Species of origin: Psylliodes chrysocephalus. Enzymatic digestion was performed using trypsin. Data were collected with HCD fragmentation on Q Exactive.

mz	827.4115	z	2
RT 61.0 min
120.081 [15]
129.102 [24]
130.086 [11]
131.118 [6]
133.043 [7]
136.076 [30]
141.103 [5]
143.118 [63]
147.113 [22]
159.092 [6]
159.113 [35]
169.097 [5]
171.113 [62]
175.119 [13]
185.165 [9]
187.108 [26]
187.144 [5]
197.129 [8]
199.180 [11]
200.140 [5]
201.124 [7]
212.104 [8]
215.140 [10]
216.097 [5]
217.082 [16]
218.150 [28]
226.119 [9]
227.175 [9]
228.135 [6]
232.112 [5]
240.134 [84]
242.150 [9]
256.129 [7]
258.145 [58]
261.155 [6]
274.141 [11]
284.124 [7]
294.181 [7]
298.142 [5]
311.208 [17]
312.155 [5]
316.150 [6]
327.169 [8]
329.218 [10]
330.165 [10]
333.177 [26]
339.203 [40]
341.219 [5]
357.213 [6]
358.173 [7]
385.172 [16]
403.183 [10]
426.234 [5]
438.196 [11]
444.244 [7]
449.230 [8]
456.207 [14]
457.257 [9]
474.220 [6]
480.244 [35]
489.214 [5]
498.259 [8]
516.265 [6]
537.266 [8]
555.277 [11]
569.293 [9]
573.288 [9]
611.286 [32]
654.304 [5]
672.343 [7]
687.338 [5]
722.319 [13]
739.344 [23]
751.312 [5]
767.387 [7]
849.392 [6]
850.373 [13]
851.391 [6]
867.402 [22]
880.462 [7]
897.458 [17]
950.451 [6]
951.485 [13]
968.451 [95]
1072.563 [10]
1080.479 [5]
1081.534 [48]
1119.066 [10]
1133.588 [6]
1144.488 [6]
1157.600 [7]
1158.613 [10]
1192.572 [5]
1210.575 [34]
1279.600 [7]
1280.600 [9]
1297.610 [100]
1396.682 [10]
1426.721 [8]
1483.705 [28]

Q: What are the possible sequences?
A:
* AVSVSEITQQMFDAK (0.99)

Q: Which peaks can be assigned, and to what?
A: 120.081: imm(F) | 129.102: y(1)-H2O | 130.086: y(1)-NH3 | 143.118: a(2) | 147.113: y(1) | 159.113: VS-CO internal | 169.097: VS-H2O internal | 171.113: b(2) | 187.108: VS internal | 187.144: IT-CO internal | 197.129: IT-H2O internal | 200.140: y(2)-H2O | 201.124: y(2)-NH3 | 215.140: IT internal | 217.082: SE internal | 218.150: y(2) | 240.134: b(3)-H2O | 256.129: SVS-H2O internal | 258.145: b(3) | 274.141: SVS internal | 312.155: SEI-H2O internal | 316.150: y(3)-NH3 | 329.218: a(4) | 330.165: SEI internal | 333.177: y(3) | 339.203: b(4)-H2O | 357.213: b(4) | 358.173: TQQ internal | 403.183: SVSE internal | 426.234: b(5)-H2O | 444.244: b(5) | 480.244: y(4) | 489.214: TQQM internal | 555.277: b(6)-H2O | 573.288: b(6) | 611.286: y(5) | 722.319: y(6)-NH3 | 739.344: y(6) | 849.392: y(7)-H2O | 850.373: y(7)-NH3 | 867.402: y(7) | 968.451: y(8) | 1081.534: y(9) | 1192.572: y(10)-H2O | 1210.575: y(10) | 1279.600: y(11)-H2O | 1280.600: y(11)-H2O isotope | 1297.610: y(11) | 1396.682: y(12) | 1483.705: y(13)

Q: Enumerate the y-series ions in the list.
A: y1, y2, y3, y4, y5, y6, y7, y8, y9, y10, y11, y12 and y13.

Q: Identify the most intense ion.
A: That peak, m/z 1297.610, is y(11): the last 11 residues (SEITQQMFDAK), charge 1+.